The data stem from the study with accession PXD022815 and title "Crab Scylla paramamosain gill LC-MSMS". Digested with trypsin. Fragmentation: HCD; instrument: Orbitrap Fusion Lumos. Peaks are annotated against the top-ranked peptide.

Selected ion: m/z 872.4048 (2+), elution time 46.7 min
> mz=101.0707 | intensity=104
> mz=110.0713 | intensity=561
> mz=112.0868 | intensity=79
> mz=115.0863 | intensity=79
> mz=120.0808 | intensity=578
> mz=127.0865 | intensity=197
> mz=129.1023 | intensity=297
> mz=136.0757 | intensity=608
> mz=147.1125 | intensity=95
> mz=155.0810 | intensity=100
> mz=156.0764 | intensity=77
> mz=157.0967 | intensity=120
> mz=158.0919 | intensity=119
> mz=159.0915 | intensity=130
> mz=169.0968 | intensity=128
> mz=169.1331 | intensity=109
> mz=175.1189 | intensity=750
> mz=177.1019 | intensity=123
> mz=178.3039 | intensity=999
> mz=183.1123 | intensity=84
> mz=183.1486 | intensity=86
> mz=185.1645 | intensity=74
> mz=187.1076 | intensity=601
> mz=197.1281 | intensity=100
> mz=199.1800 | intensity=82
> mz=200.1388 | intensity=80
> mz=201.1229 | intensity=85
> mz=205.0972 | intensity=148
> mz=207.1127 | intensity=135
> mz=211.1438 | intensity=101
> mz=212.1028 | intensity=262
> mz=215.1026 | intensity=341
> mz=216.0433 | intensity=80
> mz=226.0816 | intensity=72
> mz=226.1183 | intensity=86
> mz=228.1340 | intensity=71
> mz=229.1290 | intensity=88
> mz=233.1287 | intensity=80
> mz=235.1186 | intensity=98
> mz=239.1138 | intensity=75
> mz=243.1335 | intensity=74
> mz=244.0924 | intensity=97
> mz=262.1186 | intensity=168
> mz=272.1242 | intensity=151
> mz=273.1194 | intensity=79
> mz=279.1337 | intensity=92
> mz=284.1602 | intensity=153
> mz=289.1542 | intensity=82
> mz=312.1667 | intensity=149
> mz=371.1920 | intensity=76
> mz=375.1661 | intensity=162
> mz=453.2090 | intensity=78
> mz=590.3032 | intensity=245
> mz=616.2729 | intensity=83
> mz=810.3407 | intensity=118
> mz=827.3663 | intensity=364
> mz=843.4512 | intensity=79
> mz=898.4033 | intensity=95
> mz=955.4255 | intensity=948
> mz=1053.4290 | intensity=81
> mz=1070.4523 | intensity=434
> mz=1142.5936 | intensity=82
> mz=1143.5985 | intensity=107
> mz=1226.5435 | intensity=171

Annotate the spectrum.
y1+ +R (175.1189), y3+ +YD (453.2090), y4+ +Y (616.2729), y6+ +PN (827.3663), y7+ +A (898.4033), y8+ +G (955.4255), y9+ +N(deam) (1070.4523), y11+ +GV (1226.5435), b2+ +DV (215.1026), b4+ +VG (371.1920), y1-NH3+ (158.0919), y2-NH3+ (273.1194), y6-NH3+ (810.3407), y9-NH3+ (1053.4290), a2+ (187.1076), internal-VG-CO (129.1023), internal-VG (157.0967), internal-AP (169.0968), internal-GF-CO (177.1019), internal-GF (205.0972), internal-PN (212.1028), internal-GAP (226.1183), internal-N(deam)GA (244.0924), internal-GFG (262.1186), internal-GVN(deam) (272.1242), internal-PNY (375.1661), imm. R-NH3 (112.0868), imm. F (120.0808), imm. Y (136.0757)

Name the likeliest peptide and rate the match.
{"DVVGFGVN(deam)GAPNYYDR": 0.98}